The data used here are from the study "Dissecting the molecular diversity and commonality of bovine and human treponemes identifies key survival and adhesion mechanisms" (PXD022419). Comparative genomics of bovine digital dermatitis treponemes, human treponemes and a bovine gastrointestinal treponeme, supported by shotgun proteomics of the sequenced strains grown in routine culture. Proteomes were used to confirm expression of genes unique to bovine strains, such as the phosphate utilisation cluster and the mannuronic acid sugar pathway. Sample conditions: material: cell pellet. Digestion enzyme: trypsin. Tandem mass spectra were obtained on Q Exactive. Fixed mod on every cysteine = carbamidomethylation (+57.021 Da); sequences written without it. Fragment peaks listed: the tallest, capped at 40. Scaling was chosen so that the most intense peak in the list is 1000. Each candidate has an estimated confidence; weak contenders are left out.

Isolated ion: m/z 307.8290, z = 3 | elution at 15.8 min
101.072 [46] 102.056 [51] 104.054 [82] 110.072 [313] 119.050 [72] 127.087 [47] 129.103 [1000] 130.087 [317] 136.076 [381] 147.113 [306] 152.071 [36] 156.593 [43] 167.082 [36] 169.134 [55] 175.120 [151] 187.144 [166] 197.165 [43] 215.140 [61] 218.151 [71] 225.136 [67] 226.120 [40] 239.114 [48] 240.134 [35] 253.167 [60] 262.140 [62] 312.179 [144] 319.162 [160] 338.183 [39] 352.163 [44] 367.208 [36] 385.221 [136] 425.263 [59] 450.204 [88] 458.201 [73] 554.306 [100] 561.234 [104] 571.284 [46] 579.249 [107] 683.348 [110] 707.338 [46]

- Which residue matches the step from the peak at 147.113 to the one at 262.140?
  The interval measures 115.027 and matches aspartate (D), residue mass 115.027.

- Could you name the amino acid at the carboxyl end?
  Lysine (K).

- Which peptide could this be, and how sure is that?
  TLKEMGDK, near certain

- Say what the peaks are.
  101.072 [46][unknown] 102.056 [51][E immonium] 104.054 [82][M immonium] 110.072 [313][unknown] 119.050 [72][unknown] 127.087 [47][unknown] 129.103 [1000][y1-H2O] 130.087 [317][y1-NH3] 136.076 [381][unknown] 147.113 [306][y1] 152.071 [36][unknown] 156.593 [43][unknown] 167.082 [36][unknown] 169.134 [55][unknown] 175.120 [151][unknown] 187.144 [166][a2] 197.165 [43][unknown] 215.140 [61][b2] 218.151 [71][unknown] 225.136 [67][unknown] 226.120 [40][unknown] 239.114 [48][unknown] 240.134 [35][unknown] 253.167 [60][unknown] 262.140 [62][y2] 312.179 [144][unknown] 319.162 [160][y3] 338.183 [39][unknown] 352.163 [44][unknown] 367.208 [36][unknown] 385.221 [136][unknown] 425.263 [59][unknown] 450.204 [88][y4] 458.201 [73][unknown] 554.306 [100][unknown] 561.234 [104][y5-H2O] 571.284 [46][unknown] 579.249 [107][y5] 683.348 [110][unknown] 707.338 [46][y6]

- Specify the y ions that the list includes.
  y1, y2, y3, y4, y5 and y6.

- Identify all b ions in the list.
  b2.

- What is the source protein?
  Chaperone protein DnaK (dnaK, A0A0B7GVT9, Treponema phagedenis), residues 543 to 550 (shared; other genes: 1).